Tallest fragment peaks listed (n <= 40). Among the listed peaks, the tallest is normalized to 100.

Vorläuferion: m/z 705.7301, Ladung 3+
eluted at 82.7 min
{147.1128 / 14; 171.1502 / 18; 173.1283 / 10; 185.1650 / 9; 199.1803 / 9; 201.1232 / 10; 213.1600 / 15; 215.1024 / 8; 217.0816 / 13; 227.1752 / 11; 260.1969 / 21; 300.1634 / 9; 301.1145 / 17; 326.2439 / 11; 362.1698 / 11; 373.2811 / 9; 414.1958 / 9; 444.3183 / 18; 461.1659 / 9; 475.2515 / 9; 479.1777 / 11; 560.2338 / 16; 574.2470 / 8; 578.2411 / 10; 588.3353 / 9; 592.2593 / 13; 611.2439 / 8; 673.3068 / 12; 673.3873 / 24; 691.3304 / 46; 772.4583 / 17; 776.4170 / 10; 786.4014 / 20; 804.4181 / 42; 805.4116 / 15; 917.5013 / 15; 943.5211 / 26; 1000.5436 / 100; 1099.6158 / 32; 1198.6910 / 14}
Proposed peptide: LSEFDVLIVVGGNVNDAILK, probability 99%
Modified residues: none
Precursor mass error: +2.9 ppm
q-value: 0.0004
Protein: DJ-1/PfpI domain-containing protein (SMACR_00892, A0A8S8ZPG9)
Residues: 82-101
Taxon: Sordaria macrospora
Fragment matches: y1+ 147.1128 | a2+ 173.1283 | int VL-CO 185.1650 | int LI-CO 199.1803 | b2+ 201.1232 | int VL 213.1600 | int DV 215.1024 | int SE 217.0816 | int LI 227.1752 | y2+ 260.1969 | int NDA 301.1145 | int VLI 326.2439 | int FDV 362.1698 | y3+ 373.2811 | int NDAI 414.1958 | y4+ 444.3183 | int SEFD 479.1777 | b5-H2O+ 574.2470 | b5+ 592.2593 | y6+ 673.3873 | b6+ 691.3304 | y7+ 772.4583 | a7+ 776.4170 | b7-H2O+ 786.4014 | b7+ 804.4181 | b8+ 917.5013 | y9+ 943.5211 | y10+ 1000.5436 | y11+ 1099.6158 | y12+ 1198.6910

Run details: Source organism: Sordaria macrospora. Recorded for this sample: genotype: wild type; medium: SWG medium. The protease here was trypsin. How were the spectra acquired? On Q Exactive HF, using HCD.